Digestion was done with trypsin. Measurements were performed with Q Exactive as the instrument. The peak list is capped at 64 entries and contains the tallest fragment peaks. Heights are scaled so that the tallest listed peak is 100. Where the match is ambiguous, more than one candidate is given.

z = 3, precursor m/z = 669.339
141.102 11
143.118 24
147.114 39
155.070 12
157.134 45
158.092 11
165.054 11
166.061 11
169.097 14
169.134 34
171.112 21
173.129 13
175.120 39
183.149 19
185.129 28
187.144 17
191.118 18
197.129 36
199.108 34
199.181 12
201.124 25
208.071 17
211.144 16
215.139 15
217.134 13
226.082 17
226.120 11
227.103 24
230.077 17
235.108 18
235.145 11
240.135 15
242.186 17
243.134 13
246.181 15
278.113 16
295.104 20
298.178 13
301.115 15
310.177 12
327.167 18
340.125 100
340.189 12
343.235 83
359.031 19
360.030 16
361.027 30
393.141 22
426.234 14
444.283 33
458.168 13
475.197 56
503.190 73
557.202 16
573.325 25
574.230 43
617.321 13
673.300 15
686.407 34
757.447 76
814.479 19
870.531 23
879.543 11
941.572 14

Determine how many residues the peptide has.
Peptide length = 18 residues.

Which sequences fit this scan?
[Gln->pyro-Glu]-QNNYAVYNDAIAIETPVK
Probability: 99%

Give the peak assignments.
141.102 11 n/a
143.118 24 internal-AV-CO
147.114 39 y1
155.070 12 n/a
157.134 45 internal-AI-CO
158.092 11 n/a
165.054 11 n/a
166.061 11 n/a
169.097 14 n/a
169.134 34 internal-PV-CO
171.112 21 internal-AV
173.129 13 n/a
175.120 39 n/a
183.149 19 n/a
185.129 28 internal-AI
187.144 17 n/a
191.118 18 n/a
197.129 36 internal-PV
199.108 34 internal-TP
199.181 12 n/a
201.124 25 n/a
208.071 17 b2-H2O
211.144 16 n/a
215.139 15 internal-IE-CO
217.134 13 n/a
226.082 17 b2
226.120 11 n/a
227.103 24 n/a
230.077 17 internal-ND
235.108 18 internal-YA
235.145 11 n/a
240.135 15 n/a
242.186 17 n/a
243.134 13 internal-IE
246.181 15 y2
278.113 16 internal-NY
295.104 20 n/a
298.178 13 internal-TPV
301.115 15 internal-NDA
310.177 12 n/a
327.167 18 n/a
340.125 100 b3
340.189 12 n/a
343.235 83 y3
359.031 19 n/a
360.030 16 n/a
361.027 30 n/a
393.141 22 internal-YND
426.234 14 n/a
444.283 33 y4
458.168 13 n/a
475.197 56 a4
503.190 73 b4
557.202 16 b5-NH3
573.325 25 y5
574.230 43 b5
617.321 13 n/a
673.300 15 b6
686.407 34 y6
757.447 76 y7
814.479 19 n/a
870.531 23 y8
879.543 11 n/a
941.572 14 y9